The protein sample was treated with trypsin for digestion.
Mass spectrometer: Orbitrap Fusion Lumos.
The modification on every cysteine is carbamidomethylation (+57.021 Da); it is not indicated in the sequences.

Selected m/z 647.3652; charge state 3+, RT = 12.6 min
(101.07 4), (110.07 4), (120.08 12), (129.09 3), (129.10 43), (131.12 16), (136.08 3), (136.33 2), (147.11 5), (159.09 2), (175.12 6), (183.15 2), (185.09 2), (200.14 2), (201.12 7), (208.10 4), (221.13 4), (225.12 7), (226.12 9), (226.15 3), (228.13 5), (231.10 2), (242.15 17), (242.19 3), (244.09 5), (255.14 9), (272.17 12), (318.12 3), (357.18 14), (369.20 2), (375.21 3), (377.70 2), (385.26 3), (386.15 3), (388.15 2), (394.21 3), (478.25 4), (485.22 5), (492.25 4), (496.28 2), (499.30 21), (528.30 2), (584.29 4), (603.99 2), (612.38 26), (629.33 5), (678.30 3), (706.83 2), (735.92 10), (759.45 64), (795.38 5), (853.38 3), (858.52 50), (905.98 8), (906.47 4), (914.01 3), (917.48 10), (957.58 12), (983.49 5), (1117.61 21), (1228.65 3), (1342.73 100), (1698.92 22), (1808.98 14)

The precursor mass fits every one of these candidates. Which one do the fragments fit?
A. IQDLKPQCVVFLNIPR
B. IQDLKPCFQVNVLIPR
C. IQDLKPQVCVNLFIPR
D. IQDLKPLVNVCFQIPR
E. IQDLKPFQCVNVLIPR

A, which is IQDLKPQCVVFLNIPR. For the b and y ions, the match counts are 16 for A, 9 for B, 12 for C, 9 for D and 9 for E.

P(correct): 0.99
Fragment ions: immonium Q at 101.07, immonium F at 120.08, y(1) at 175.12, int. LN-CO at 200.14, b(2)-NH3 at 225.12, int. PQ at 226.12, int. KP at 226.15, int. LN at 228.13, b(2) at 242.15, int. LK at 242.19, int. QD at 244.09, y(2)-NH3 at 255.14, y(2) at 272.17, b(3) at 357.18, y(3) at 385.26, int. PQC at 386.15, int. PQCV at 485.22, b(8)++ at 492.25, y(4) at 499.30, y(5) at 612.38, y(12)++ at 735.92, y(6) at 759.45, y(7) at 858.52, y(8) at 957.58, b(8) at 983.49, y(9) at 1117.61, y(10)-NH3 at 1228.65, y(11) at 1342.73, y(14) at 1698.92, y(15)-H2O at 1808.98